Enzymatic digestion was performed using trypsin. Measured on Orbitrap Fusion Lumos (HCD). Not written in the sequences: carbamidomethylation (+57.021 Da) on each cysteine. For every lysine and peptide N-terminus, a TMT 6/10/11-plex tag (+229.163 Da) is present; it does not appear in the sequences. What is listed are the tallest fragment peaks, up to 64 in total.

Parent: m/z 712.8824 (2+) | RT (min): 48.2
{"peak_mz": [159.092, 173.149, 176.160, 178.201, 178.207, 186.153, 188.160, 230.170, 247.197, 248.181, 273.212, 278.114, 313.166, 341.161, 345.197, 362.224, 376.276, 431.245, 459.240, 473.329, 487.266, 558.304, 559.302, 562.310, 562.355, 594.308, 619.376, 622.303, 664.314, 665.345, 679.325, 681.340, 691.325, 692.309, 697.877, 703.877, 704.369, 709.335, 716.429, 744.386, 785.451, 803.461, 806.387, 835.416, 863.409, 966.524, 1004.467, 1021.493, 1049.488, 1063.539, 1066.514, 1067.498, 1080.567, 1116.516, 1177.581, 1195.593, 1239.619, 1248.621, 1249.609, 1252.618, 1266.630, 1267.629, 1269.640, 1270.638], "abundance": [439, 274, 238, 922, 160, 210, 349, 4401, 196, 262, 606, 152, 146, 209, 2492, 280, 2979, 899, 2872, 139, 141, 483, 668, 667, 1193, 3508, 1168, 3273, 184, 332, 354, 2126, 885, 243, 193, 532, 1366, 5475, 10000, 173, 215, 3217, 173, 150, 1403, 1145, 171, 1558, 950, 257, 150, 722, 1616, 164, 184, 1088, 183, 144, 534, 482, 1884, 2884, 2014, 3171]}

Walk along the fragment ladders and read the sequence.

Given a precursor m/z of 712.8824 and a charge of 2+, the neutral mass equals 1423.750 Da.

y ions in order from the C-terminus, measured from water plus a proton (19.018):
y1 376.276: +357.258 = K(+229.16)
y2 562.355: +186.079 = W
y3 619.376: +57.021 = G
y4 716.429: +97.053 = P
y5 803.461: +87.032 = S
y6 966.524: +163.063 = Y
y7 1080.567: +114.043 = N
Intact peptide (MH+) less the final y ion: 344.19 = D with the terminal +229.16

b ions read from the N-terminal end; the starting point is a proton (1.007):
b1 345.197: +344.190 = D with the terminal +229.16
b2 459.240: +114.043 = N
b3 622.303: +163.063 = Y
b4 709.335: +87.032 = S
b5 806.387: +97.052 = P
b6 863.409: +57.022 = G
b7 1049.488: +186.079 = W
Taking water and the last b ion from MH+ leaves 357.26 = K(+229.16)

This spectrum was matched to DNYSPGWK, which has a computed mass of 1423.750 Da.

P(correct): 99%
Ions assigned:
- immonium W, 159.092
- cleaved tag, 230.170
- int. NY, 278.114
- int. PGW, 341.161
- b1, 345.197
- y1, 376.276
- a2, 431.245
- b2, 459.240
- y2, 562.355
- a3, 594.308
- y3, 619.376
- b3, 622.303
- a4, 681.340
- b4-H2O, 691.325
- b4-NH3, 692.309
- precursor-H2O++, 703.877
- precursor-NH3++, 704.369
- b4, 709.335
- y4, 716.429
- y5-H2O, 785.451
- y5, 803.461
- b5, 806.387
- a6, 835.416
- b6, 863.409
- y6, 966.524
- a7, 1021.493
- b7, 1049.488
- y7-NH3, 1063.539
- y7, 1080.567